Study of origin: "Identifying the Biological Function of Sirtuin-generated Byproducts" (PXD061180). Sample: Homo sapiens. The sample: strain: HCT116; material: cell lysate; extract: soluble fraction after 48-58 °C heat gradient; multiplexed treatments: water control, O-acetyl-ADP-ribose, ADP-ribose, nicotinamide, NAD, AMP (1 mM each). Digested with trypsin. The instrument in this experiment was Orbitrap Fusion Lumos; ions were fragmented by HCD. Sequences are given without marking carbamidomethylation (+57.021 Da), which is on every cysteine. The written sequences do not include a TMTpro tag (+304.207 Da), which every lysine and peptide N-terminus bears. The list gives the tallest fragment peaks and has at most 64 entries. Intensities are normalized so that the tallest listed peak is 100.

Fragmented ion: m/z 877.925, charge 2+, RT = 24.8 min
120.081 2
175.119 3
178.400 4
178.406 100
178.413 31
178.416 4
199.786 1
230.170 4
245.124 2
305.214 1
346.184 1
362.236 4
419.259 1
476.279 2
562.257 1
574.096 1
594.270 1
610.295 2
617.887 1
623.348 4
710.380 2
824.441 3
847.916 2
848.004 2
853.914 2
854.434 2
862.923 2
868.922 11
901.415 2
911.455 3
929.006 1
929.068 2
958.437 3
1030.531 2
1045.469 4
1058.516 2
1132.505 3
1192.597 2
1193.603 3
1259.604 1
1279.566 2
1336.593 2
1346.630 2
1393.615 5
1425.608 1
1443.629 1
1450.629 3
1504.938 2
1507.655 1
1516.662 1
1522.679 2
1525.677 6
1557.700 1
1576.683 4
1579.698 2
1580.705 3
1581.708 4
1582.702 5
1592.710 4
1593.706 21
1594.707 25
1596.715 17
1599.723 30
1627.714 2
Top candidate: GGGFSSGGFSGGSFSR
How sure: 99%
Formula: C70[13C]7H112N20[15N]2O25; Calculated mass: 1753.8345 Da; Matched intensity: 18%; Specificity: one end was not made by the enzyme
Peak assignments:
imm F	120.081
y1	175.119
y2-NH3	245.124
whole tag	305.214
b1	362.236
b2	419.259
b3	476.279
y6	610.295
b4	623.348
b5	710.380
b7	854.434
precursor-H2O^2+	868.922
y9	901.415
b8	911.455
y10	958.437
a9	1030.531
y11	1045.469
b9	1058.516
y12	1132.505
b12	1259.604
y13	1279.566
y14	1336.593
b13	1346.630
y15	1393.615